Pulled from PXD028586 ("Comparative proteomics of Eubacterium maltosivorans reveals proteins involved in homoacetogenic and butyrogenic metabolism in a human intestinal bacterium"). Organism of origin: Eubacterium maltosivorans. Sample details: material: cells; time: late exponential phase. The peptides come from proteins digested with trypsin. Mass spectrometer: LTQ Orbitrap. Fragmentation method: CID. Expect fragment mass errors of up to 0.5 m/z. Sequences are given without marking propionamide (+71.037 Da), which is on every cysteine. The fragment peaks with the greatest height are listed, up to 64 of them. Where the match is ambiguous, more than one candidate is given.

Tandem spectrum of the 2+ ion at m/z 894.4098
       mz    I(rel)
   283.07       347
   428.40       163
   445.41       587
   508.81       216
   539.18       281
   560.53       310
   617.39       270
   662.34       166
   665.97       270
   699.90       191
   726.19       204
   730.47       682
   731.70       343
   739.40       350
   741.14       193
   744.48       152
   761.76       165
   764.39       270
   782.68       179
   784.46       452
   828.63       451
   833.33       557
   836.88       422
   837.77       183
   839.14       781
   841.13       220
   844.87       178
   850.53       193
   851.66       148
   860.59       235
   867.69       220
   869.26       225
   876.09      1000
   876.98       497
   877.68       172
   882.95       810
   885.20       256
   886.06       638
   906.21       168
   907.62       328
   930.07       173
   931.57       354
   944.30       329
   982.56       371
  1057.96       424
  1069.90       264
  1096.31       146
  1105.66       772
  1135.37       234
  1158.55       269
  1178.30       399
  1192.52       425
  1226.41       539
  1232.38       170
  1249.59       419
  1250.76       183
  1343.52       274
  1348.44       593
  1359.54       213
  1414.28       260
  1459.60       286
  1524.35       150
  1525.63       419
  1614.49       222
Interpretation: YFEVGSCSNLGDAQAR
Estimated probability: 0.99
Close rivals: none in contention
Mods: only the fixed ones
Chemical formula: C75H114N22O27S
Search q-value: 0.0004
Taxon: Eubacterium maltosivorans
Peak annotations:
283.07	a2
428.40	y4-NH3
445.41	y4
539.18	b4
560.53	y5
617.39	y6
665.97	y13-H2O^2
730.47	y7
739.40	y14^2
885.20	prec-H2O^2
931.57	y9
944.30	b8
1105.66	y10
1192.52	y11
1249.59	y12
1250.76	y12 isotope
1343.52	b12
1348.44	y13
1459.60	y14-H2O